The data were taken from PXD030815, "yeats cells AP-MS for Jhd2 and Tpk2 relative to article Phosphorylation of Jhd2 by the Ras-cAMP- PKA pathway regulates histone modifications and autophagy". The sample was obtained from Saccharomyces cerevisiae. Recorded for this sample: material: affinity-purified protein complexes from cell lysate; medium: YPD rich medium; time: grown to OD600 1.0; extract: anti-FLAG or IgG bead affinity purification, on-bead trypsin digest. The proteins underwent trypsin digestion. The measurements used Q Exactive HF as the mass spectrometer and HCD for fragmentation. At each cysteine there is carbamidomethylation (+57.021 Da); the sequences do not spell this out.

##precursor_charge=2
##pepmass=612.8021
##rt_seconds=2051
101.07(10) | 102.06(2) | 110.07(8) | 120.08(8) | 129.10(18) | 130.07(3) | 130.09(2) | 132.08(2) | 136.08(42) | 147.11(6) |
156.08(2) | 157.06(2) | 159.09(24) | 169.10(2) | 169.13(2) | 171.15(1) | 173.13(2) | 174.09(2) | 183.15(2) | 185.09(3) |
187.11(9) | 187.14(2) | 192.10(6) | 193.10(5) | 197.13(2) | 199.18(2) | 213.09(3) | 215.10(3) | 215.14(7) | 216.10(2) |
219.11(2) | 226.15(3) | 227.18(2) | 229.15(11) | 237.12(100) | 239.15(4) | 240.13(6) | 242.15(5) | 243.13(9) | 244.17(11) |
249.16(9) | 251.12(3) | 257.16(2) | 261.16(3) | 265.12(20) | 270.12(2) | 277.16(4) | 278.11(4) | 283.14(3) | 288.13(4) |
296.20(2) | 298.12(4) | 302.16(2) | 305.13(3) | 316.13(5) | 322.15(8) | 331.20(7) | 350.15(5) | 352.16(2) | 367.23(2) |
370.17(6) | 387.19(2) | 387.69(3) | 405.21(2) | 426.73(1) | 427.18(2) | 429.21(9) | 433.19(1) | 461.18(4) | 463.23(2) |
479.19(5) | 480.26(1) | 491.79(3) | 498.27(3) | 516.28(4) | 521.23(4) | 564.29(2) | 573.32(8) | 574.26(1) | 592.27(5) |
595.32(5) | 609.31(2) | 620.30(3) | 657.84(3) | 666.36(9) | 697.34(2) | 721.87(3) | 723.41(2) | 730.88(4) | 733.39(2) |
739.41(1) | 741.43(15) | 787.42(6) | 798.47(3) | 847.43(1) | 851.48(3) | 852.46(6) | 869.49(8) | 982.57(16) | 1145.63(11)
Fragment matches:
| m/z | ion |
|---|---|
| 147.11 | y1 |
| 261.16 | y2 |
| 521.23 | y4 |
| 620.30 | y5 |
| 733.39 | y6 |
| 847.43 | y7 |
| 215.10 | b2 |
| 129.10 | y1-18 |
| 130.09 | y1-17 |
| 187.11 | a2 |
| 102.06 | imm E |
| 136.08 | imm Y |
ID: DVYNIVMENK - 85%
Modified residues: none | Formula: C53H85N13O18S | Bonds covered: 7 of 9 | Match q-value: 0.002 | Protein's organism: Saccharomyces cerevisiae | Precursor neutral mass: 1223.590 Da | Residues whose order the peaks leave open: D1-V2, M7-E8